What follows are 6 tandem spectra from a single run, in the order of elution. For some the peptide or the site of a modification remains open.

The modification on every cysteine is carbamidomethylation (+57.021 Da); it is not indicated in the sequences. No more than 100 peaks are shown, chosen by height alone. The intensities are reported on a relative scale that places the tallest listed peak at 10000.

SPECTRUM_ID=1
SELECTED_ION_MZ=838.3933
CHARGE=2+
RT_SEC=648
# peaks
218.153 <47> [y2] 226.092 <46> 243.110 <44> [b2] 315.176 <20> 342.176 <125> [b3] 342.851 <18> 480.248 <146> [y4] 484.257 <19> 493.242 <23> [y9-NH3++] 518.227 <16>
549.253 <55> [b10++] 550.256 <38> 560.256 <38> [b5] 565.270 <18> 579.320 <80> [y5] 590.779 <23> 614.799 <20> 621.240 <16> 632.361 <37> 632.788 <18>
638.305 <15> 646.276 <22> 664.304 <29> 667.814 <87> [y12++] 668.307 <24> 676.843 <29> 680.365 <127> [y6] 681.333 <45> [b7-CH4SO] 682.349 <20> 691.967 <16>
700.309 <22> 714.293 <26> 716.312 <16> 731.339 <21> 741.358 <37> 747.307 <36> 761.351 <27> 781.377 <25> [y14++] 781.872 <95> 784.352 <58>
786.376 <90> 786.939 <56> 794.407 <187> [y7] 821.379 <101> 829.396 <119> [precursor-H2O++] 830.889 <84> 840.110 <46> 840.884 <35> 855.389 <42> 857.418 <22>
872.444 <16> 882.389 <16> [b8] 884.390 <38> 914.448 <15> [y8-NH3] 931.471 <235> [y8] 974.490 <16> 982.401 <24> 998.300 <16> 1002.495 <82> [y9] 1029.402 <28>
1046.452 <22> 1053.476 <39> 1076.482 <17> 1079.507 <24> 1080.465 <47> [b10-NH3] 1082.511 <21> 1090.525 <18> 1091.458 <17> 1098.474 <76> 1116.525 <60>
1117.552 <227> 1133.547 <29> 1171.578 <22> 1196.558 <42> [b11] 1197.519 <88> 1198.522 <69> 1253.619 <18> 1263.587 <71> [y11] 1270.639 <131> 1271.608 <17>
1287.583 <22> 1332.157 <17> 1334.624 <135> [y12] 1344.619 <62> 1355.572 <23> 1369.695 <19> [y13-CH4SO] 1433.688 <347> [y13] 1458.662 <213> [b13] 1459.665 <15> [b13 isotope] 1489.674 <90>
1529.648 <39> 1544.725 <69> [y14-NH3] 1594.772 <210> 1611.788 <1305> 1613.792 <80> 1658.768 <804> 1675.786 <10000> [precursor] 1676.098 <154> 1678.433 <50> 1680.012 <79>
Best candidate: NQVAM[+15.9949]NAHNTVFDAK
Match confidence: very likely

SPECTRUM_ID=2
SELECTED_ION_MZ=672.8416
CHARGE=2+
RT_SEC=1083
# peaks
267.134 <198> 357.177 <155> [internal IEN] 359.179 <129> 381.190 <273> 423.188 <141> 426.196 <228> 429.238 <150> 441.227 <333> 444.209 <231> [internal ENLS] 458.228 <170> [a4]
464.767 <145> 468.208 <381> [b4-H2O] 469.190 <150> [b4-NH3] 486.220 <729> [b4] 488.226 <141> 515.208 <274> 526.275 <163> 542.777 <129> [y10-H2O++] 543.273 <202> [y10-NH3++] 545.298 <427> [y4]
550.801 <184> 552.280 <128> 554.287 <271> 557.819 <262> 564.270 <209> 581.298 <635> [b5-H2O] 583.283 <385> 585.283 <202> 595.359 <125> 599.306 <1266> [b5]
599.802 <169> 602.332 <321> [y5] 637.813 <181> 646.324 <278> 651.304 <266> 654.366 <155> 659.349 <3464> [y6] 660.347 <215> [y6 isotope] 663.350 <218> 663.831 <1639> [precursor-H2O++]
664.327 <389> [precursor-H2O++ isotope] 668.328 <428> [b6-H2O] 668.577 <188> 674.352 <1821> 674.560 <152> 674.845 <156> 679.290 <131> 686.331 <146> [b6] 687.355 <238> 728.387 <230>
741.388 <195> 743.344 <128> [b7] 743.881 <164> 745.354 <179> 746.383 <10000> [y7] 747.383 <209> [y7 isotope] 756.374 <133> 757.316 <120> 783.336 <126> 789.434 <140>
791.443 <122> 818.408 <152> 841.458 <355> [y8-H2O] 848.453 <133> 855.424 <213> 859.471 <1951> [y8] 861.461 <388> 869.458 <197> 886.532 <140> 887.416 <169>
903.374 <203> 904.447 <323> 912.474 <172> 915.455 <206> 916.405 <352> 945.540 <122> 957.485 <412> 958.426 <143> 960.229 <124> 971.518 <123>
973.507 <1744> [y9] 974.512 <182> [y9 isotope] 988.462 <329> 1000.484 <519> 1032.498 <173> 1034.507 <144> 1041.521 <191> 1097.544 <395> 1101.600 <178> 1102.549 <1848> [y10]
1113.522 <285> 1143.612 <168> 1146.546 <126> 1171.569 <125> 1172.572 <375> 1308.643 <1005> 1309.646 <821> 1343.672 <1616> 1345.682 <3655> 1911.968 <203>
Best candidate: EIENLSGGELQR
Match confidence: near certain

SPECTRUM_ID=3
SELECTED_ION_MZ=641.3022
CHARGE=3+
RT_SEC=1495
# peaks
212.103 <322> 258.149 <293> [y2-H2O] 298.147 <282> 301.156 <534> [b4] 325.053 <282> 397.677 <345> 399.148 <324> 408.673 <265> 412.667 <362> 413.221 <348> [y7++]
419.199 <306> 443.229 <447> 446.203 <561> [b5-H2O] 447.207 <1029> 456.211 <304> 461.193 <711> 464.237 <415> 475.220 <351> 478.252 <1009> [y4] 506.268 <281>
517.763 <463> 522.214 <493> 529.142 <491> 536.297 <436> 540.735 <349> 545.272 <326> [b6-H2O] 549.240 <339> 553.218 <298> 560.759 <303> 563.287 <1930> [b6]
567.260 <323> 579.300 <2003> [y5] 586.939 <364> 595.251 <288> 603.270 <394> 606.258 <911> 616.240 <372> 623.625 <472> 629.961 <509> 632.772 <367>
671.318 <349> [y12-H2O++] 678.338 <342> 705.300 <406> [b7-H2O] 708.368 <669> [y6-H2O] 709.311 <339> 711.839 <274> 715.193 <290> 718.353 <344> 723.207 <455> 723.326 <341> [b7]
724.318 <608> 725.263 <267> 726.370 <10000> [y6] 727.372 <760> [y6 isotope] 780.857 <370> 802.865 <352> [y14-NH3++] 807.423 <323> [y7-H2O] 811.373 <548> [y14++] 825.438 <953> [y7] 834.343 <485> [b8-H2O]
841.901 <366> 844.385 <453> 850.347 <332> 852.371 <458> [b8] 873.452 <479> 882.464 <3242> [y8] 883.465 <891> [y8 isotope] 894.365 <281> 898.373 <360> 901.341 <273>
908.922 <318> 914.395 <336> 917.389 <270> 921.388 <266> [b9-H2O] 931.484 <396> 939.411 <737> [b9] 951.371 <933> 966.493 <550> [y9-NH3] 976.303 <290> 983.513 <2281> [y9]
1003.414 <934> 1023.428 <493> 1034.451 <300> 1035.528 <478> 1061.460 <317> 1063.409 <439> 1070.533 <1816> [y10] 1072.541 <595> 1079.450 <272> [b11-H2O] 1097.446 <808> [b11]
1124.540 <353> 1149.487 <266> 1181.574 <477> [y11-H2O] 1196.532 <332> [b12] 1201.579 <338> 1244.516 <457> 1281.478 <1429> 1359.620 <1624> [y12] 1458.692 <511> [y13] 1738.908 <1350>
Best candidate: AGATYVCESTGVFTTTEK
Match confidence: near certain

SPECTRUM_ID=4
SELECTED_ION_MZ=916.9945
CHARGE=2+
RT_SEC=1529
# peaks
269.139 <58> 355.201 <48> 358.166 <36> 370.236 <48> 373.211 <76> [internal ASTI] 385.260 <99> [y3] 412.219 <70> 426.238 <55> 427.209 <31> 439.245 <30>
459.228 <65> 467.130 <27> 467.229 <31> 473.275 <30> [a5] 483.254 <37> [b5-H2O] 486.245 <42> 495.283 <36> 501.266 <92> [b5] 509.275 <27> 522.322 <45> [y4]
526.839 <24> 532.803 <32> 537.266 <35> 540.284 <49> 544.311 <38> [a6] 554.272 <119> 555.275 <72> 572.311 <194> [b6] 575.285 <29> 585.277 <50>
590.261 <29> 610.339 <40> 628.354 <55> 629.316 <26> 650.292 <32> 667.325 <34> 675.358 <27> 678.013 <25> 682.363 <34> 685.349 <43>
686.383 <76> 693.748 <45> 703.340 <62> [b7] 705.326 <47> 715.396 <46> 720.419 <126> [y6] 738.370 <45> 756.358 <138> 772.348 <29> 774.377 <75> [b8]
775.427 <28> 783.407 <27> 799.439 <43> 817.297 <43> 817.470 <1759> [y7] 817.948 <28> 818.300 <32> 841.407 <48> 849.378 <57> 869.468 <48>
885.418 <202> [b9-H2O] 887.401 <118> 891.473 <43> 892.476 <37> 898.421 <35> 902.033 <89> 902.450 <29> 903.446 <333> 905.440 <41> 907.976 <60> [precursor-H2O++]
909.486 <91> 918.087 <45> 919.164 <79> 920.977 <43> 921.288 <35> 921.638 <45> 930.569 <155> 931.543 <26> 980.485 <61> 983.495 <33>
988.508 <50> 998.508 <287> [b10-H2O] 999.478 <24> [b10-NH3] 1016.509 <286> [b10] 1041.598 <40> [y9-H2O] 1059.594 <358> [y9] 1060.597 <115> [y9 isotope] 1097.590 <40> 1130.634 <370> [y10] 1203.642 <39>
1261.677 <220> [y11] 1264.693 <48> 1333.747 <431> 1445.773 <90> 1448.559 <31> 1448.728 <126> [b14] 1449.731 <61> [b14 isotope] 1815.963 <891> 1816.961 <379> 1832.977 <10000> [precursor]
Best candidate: QASTIAMAELPPTHPIR
Match confidence: very likely

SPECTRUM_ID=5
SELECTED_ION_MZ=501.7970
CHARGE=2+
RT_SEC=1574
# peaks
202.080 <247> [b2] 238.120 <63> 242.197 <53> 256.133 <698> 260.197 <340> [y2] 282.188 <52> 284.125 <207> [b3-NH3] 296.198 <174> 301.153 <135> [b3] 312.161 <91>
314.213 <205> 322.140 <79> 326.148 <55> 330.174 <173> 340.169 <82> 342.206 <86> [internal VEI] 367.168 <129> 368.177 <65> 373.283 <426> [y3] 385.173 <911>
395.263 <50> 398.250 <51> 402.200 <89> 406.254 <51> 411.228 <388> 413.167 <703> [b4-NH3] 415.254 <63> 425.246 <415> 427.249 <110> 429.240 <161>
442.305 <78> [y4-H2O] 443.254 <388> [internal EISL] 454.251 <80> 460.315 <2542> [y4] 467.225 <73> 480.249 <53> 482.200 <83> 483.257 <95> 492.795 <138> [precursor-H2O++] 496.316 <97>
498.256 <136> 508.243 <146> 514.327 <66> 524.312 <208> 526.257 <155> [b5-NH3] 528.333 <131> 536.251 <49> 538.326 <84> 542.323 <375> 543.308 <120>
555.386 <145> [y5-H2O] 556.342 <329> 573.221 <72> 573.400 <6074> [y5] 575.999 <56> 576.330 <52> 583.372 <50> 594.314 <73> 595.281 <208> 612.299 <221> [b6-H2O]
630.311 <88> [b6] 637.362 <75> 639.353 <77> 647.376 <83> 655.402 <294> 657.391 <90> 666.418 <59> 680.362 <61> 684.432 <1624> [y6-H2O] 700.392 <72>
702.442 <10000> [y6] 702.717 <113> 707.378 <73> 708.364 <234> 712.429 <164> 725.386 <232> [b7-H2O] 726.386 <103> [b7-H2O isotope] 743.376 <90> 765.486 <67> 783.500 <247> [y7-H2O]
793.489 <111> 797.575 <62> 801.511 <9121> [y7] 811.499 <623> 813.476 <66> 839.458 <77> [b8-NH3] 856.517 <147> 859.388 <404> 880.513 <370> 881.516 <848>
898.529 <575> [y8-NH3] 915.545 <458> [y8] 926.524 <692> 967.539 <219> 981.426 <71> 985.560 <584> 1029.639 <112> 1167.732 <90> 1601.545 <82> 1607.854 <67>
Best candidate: SNVEISLLK
Match confidence: near certain

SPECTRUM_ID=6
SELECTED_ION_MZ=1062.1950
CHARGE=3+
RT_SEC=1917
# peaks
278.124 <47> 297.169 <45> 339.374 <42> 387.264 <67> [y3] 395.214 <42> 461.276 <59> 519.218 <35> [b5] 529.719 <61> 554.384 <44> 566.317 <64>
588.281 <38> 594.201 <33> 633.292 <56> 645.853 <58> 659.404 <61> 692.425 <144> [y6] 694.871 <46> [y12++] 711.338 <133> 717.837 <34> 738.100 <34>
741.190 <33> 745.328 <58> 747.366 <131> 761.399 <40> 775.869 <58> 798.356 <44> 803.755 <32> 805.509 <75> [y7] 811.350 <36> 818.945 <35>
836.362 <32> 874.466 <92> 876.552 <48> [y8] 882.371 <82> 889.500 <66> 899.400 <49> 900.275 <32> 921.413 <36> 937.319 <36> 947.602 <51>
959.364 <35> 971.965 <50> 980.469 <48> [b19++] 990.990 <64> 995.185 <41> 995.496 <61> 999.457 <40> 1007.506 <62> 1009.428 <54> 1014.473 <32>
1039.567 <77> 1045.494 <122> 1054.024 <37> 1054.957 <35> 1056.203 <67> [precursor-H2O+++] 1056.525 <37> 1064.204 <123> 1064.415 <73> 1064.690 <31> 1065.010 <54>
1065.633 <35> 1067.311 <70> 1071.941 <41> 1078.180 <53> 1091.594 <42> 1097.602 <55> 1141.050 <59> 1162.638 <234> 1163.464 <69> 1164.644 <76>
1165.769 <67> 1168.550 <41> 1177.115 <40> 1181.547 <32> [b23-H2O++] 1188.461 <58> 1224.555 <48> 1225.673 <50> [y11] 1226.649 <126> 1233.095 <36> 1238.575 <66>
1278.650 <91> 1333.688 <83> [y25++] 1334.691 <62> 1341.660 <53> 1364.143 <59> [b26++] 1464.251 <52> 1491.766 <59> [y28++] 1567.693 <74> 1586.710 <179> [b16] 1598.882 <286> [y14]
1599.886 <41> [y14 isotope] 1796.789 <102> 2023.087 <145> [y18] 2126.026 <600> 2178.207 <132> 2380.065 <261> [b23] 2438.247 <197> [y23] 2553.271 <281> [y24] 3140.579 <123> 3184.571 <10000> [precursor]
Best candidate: TTGCVLDSGDGVSHTVPIYEGYALPHAIVR
Match confidence: toss-up

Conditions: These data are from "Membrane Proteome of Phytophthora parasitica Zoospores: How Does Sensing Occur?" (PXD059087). The specimen is from Phytophthora nicotianae. Conditions of this sample: material: zoospore flagella membrane fraction; time: zoospore stage; medium: V8 liquid medium, then 2% water agar for 7 days, zoospores released in water; extract: membrane-enriched (Mem-PER), SDS-PAGE gel band in-gel tryptic digest. Protein digestion was performed with trypsin. The measurements were made on timsTOF Pro.